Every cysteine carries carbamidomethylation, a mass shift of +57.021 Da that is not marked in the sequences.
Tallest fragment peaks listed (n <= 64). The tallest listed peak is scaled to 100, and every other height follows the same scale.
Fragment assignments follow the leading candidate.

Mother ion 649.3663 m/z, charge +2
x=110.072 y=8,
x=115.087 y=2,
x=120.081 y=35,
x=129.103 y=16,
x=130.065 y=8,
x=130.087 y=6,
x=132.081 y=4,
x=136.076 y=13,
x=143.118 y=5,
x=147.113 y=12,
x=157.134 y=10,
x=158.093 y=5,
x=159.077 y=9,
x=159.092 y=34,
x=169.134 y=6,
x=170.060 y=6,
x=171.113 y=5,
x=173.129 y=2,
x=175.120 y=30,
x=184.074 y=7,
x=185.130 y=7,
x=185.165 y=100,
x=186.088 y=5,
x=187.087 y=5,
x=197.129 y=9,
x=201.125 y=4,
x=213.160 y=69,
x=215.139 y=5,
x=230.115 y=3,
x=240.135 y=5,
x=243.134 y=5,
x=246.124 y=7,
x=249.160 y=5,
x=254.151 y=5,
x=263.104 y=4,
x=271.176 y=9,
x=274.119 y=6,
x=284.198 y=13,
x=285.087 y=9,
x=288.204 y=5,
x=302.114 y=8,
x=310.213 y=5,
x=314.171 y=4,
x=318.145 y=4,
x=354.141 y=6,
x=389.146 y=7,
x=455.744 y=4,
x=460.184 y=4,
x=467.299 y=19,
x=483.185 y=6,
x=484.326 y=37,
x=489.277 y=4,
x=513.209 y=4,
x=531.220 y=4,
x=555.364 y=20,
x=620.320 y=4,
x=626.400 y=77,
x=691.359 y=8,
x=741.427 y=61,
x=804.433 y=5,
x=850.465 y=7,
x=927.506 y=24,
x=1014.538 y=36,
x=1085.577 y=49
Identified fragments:
175.120 → y1 +R
288.204 → y2 +L
484.326 → y4 +PV
555.364 → y5 +A
626.400 → y6 +A
741.427 → y7 +D
927.506 → y8 +W
1014.538 → y9 +S
1085.577 → y10 +A
213.160 → b2 +LV
284.198 → b3 +A
158.093 → y1-NH3
271.176 → y2-NH3
467.299 → y4-NH3
455.744 → y8-NH3 2+
185.165 → a2
143.118 → internal-VA-CO
159.077 → internal-AS
169.134 → internal-PV-CO
171.113 → internal-VA
197.129 → internal-PV
240.135 → internal-AAP
246.124 → internal-SW-CO
274.119 → internal-SW
302.114 → internal-WD
310.213 → internal-PVL
389.146 → internal-SWD
460.184 → internal-ASWD
159.092 → immonium W
Assignment: LVASWDAAPVLR
Confidence: confident, 99%
Mods: none; Chemical formula: C60H96N16O16; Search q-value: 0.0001; From protein: Elongator complex protein 1 (NCU01486, V5INF5); Organism: Neurospora crassa; Measured neutral mass: 1296.718 Da; Order not fixed by the main ion series: L1-V2, P9-V10

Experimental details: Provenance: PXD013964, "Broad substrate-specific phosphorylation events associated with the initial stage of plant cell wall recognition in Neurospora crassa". Source organism: Neurospora crassa. Experimental condition: strain: FGSC 2489; genotype: wild type; medium: Vogel's salts, pre-grown on 2% sucrose; treatment: D-xylose; dose: 2 mM; time: 2 minute. The sample was digested using trypsin. The instrument in this experiment was Q Exactive.